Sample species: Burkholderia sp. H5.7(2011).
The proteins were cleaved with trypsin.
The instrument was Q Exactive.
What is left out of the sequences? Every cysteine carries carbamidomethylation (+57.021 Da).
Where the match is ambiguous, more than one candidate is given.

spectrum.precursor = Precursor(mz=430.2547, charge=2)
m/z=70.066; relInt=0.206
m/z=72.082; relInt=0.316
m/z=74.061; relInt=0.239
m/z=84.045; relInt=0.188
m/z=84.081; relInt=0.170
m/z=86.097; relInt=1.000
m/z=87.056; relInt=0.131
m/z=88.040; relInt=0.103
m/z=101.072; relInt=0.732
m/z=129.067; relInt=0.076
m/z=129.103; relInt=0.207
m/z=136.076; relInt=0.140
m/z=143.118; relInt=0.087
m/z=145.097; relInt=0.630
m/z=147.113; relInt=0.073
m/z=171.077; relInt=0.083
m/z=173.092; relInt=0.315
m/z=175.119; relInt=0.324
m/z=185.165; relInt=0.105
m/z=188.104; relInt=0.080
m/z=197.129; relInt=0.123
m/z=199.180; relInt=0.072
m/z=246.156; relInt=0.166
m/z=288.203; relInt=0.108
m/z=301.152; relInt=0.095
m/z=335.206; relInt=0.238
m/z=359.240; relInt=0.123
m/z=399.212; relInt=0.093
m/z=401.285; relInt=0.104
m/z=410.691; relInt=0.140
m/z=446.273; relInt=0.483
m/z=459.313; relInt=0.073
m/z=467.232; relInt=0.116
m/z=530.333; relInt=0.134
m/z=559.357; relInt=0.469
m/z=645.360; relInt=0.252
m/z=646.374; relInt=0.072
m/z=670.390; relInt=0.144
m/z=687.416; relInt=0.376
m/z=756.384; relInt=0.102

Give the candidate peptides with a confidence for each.
* TAQLSIAR (very strong, 99%)

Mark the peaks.
86.10 = imm L/I | 101.07 = imm Q | 145.10 = a2 | 446.27 = y4 | 559.36 = y5 | 687.42 = y6 | 175.12 = y1 | 173.09 = b2 | 74.06 = a1 | 335.21 = y6-H2O^2 | 84.05 = imm Q-NH3 | 246.16 = y2 | 670.39 = y6-NH3 | 359.24 = y3 | 301.15 = b3

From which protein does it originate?
SDR family NAD(P)-dependent oxidoreductase (E3D37_32330, A0AAP4RFS9, Burkholderia cepacia), residues 159 to 166 (not unique: other genes encoding it, 19).

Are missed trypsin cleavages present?
There are none.

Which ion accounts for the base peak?
For m/z 86.097, the assignment is imm L/I: the immonium ion of leucine or isoleucine.

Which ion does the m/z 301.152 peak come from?
The peak at m/z 301.152 is b3: the first 3 residues (TAQ), charge 1+.